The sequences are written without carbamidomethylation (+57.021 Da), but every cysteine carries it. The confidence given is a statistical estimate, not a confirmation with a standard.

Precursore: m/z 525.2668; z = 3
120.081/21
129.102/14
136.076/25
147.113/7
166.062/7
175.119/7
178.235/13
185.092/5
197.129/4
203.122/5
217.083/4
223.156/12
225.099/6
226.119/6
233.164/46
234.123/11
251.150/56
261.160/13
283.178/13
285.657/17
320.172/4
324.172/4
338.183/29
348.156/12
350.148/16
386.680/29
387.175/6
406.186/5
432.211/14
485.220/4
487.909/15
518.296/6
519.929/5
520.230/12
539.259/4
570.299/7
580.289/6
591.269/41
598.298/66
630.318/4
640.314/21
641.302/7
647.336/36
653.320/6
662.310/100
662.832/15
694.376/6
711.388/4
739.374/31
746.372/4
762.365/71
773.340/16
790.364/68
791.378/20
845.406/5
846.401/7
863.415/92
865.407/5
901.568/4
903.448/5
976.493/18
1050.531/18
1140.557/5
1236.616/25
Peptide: LHSPYLTDEENKK [0.99]
Modifications: none | Calculated monoisotopic mass: 1572.7784 Da | Error: +0.1 ppm | Matched intensity: 46% | Bonds covered: 8 of 12
Matched peaks: 129.102 y1-H2O+; 136.076 imm Y; 147.113 y1+; 185.092 int(SP); 217.083 int(TD); 223.156 a2+; 225.099 int(HS); 251.150 b2+; 320.172 b3-H2O+; 324.172 y5++; 338.183 b3+; 348.156 int(SPY); 432.211 y7++; 485.220 int(HSPY); 518.296 y4+; 580.289 b5-H2O+; 598.298 b5+; 630.318 y5-NH3+; 647.336 y5+; 653.320 y11-H2O++; 711.388 b6+; 762.365 y6+; 845.406 y7-H2O+; 863.415 y7+; 976.493 y8+; 1236.616 y10+

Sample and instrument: Species listed for the study: Spodoptera frugiperda and Trichoplusia ni. Recorded for this sample: strain: High Five; material: cells; extract: tryptic peptides, high pH reversed-phase prefractionated; method: MaxQuant Andromeda peak list, HCD FTMS. The digestion used trypsin. Peaks come from MaxQuant's processed lists, in which most multiply charged fragments are given as 1+.